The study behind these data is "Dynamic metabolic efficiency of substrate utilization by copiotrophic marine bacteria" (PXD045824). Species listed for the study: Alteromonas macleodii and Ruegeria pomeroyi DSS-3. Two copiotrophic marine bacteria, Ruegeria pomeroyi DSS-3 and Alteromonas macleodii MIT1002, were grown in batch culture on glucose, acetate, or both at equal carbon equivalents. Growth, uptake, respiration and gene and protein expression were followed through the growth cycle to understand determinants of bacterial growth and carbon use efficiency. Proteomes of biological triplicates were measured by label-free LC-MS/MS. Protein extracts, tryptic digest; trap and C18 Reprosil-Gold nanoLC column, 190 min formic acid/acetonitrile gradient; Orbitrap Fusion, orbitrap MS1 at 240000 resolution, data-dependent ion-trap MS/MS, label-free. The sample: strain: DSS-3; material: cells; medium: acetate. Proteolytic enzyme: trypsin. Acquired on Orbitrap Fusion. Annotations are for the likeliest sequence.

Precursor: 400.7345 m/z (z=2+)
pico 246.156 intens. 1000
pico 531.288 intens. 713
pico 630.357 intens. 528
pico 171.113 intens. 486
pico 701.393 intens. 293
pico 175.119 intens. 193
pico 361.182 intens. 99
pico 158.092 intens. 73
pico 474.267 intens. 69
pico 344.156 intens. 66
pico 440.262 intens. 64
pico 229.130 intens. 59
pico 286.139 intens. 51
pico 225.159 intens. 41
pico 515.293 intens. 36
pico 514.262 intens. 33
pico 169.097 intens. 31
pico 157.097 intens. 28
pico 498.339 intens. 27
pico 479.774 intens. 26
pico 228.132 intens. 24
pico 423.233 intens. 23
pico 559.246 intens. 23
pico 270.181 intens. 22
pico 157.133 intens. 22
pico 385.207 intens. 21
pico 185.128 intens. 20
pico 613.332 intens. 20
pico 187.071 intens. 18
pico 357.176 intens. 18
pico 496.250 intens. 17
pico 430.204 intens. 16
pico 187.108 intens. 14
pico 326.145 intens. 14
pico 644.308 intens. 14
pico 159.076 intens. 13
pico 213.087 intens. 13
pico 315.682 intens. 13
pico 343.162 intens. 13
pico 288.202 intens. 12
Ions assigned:
y(1) +R 175.119
y(2) +A 246.156
y(3) +D 361.182
y(4) +I 474.267
y(5) +G 531.288
y(6) +V 630.357
y(6)++ 315.682
y(7) +A 701.393
b(2) +VA 171.113
b(3) +V 270.181
y(1)-NH3 158.092
y(2)-NH3 229.130
y(3)-NH3 344.156
y(5)-NH3 514.262
y(6)-NH3 613.332
internal VG 157.097
internal DA-CO 159.076
internal DA 187.071
internal AVG 228.132
internal GID 286.139
internal GIDA 357.176
internal VGID 385.207
Matches:
1) VAVGIDAR (prob. 0.99)
Modifications: none | Formula: C34H61N11O11 | Calculated mass: 799.4552 Da | Error: -0.9 ppm | Intensity explained: 90% | Cleavages seen: 7 of 7 | Protein: 1-(5-phosphoribosyl)-5-[(5-phosphoribosylamino)methylideneamino] imidazole-4-carboxamide isomerase 1 (hisA1, Q5LU97) | Protein's organism: Ruegeria pomeroyi | Order not shown by the fragments: none